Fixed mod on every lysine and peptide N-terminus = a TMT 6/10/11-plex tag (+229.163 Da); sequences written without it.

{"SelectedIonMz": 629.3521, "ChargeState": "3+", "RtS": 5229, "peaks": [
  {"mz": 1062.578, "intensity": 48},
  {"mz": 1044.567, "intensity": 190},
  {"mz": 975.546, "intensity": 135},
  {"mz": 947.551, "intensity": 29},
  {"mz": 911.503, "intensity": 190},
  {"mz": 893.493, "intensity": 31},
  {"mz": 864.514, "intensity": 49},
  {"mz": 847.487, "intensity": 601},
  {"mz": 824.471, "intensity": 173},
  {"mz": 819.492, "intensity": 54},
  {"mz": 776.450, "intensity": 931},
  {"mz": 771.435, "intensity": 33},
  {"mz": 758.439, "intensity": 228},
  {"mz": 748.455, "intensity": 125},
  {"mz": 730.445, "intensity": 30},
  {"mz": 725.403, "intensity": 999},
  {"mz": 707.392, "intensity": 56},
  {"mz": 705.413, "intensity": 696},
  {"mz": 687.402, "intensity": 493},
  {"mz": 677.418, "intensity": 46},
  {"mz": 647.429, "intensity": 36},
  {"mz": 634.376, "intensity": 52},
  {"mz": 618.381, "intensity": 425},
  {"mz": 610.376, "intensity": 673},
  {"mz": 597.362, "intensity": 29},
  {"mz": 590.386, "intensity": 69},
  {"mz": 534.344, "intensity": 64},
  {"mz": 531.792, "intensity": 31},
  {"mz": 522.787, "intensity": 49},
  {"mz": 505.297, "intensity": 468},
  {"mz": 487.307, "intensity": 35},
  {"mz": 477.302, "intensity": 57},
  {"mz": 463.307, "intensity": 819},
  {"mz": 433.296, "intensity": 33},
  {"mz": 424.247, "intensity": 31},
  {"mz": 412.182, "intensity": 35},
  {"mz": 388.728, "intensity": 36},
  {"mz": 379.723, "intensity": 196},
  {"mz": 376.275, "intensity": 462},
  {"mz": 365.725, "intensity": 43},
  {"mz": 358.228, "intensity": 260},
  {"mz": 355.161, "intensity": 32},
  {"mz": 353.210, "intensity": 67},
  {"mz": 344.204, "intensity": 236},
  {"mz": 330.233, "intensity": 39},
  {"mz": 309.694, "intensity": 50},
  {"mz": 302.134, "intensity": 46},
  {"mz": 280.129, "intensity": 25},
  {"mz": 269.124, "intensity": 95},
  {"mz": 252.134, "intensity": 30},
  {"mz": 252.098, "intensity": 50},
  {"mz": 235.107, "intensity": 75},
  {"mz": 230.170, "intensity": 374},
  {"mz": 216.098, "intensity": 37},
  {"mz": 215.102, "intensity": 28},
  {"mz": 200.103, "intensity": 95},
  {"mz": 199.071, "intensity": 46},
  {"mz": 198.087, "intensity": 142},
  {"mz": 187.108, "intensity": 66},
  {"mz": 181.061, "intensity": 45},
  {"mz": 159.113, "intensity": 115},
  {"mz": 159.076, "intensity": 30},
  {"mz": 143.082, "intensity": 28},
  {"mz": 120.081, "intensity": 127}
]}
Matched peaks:
y1 376.28
y2 463.31
y3 610.38
y4 725.40
y5 824.47
y6 911.50
b1 358.23
b2 505.30
b3 618.38
b4 705.41
b5 776.45
b6 847.49
b7 975.55
b8 1062.58
y4-H2O 707.39
y6-H2O 893.49
b4-H2O 687.40
b5-H2O 758.44
b8-H2O 1044.57
a1 330.23
a2 477.30
a3 590.39
a4 677.42
a5 748.46
a6 819.49
a7 947.55
int. AA 143.08
int. SA 159.08
int. SV-CO 159.11
int. SV 187.11
int. QS-H2O 198.09
int. AQ 200.10
int. VD 215.10
int. QS 216.10
int. FS 235.11
int. SVD 302.13
imm F 120.08
whole tag 230.17
Candidate: QFLSAAQSVDFSK [high]
Precursor mass error: -0.3 ppm
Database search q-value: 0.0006

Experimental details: The sample derives from Drosophila melanogaster. Sample conditions: run type: fraction series; strain: w1118; material: thorax (skeletal muscle), male; mixed conditions: age 1 week and 8 weeks; fraction: 7. Digestion protease: trypsin. Spectra were recorded on Orbitrap Fusion using HCD fragmentation.